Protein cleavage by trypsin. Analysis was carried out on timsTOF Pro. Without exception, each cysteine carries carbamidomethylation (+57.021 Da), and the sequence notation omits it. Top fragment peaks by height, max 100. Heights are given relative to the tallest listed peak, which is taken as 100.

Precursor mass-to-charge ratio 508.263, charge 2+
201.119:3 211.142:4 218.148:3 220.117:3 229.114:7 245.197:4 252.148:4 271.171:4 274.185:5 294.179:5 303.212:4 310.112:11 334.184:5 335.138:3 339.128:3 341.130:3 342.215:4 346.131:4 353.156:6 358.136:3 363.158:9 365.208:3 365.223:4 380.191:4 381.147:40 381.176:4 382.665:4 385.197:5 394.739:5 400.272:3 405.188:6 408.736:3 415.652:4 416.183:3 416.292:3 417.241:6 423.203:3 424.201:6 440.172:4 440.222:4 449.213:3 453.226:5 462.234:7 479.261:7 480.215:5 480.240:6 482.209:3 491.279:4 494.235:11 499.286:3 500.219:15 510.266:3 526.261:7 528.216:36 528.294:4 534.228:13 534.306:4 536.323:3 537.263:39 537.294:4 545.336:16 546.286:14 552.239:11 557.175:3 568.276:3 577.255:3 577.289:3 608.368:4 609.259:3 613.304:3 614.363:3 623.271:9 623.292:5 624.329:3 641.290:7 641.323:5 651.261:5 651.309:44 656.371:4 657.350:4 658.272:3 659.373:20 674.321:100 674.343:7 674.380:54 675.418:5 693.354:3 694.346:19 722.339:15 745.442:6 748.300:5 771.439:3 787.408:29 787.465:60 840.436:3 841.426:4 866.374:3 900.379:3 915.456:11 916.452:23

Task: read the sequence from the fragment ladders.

With m/z 508.263 and charge 2+, the precursor has a neutral mass of 1014.511 Da.

y ions in order from the C-terminus, measured from water plus a proton (19.018):
y2 294.179: +275.161 = a gap (could be F + K, in either order)
y3 365.223: +71.044 = A
y4 480.240: +115.017 = D
y5 537.263: +57.023 = G
y6 674.321: +137.058 = H
y7 787.408: +113.087 = L/I
y8 916.452: +129.044 = E
Between the last y ion and the whole peptide (MH+): 99.07 = V

The b-ion series, read from the N-terminus, with a start of 1.007 (one proton):
b2 229.114: +228.107 = a gap (could be D + L/I, or E + V, or M + P, in either order)
b4 479.261: +250.147 = a gap (could be H + L/I, in either order)
b6 651.309: +172.048 = a gap (could be D + G, in either order)
b7 722.339: +71.030 = A
Step from the last b ion to MH+ less water: 275.17 = a gap (could be F + K, in either order)

Reading, N- to C-terminus: VELHGDA[275.161] (unresolved stretches are given as masses). I and L are not distinguished.

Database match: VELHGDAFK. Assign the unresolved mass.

The gap of 275.161 is FK, calculated 275.163.
Whole peptide: calculated 1014.513 Da, measured 1014.511.

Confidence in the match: 0.99
Fragment annotation: 294.18 [y2], 365.22 [y3], 480.24 [y4], 537.26 [y5], 674.32 [y6], 787.41 [y7], 916.45 [y8], 229.11 [b2], 479.26 [b4], 651.31 [b6], 722.34 [b7], 462.23 [y4-18], 385.20 [y7-18^2], 201.12 [a2], 694.35 [a7], 310.11 [int HGD], 380.19 [int ELH], 381.15 [int HGDA]